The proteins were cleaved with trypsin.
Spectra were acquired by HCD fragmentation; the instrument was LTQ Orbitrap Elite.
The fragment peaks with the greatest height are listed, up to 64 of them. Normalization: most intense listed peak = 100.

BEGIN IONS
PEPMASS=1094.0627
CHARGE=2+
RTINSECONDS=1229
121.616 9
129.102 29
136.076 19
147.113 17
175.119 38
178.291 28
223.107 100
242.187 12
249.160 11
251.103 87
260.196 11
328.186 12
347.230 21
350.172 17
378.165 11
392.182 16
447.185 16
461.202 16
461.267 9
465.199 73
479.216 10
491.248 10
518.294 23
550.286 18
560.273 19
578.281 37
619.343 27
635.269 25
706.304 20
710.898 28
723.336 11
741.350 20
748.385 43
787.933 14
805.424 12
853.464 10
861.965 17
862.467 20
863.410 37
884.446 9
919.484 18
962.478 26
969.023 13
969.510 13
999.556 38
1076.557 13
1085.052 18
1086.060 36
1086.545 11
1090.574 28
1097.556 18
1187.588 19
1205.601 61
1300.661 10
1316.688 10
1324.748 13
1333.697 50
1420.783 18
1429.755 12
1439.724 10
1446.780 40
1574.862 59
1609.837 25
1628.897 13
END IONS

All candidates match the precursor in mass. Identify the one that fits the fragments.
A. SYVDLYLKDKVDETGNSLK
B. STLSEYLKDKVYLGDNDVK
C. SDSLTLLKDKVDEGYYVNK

The answer is SYVDLYLKDKVDETGNSLK, option A.

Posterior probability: 0.99
Ion assignments:
129.102 y1-H2O
136.076 imm Y
147.113 y1
223.107 a2
242.187 y2-H2O
251.103 b2
260.196 y2
328.186 int VDL
347.230 y3
350.172 b3
378.165 int YVD
392.182 int DLY
447.185 b4-H2O
461.267 y4
465.199 b4
491.248 int YVDL
518.294 y5
550.286 a5
560.273 b5-H2O
578.281 b5
619.343 y6
723.336 b6-H2O
741.350 b6
748.385 y7
805.424 y14++
853.464 y15-NH3++
861.965 y15++
862.467 y15++ iso1
863.410 y8
919.484 y16++
962.478 y9
969.023 y17++
1085.052 prec-H2O++
1090.574 y10
1097.556 b9
1187.588 y11-H2O
1205.601 y11
1333.697 y12
1429.755 y13-NH3
1446.780 y13
1609.837 y14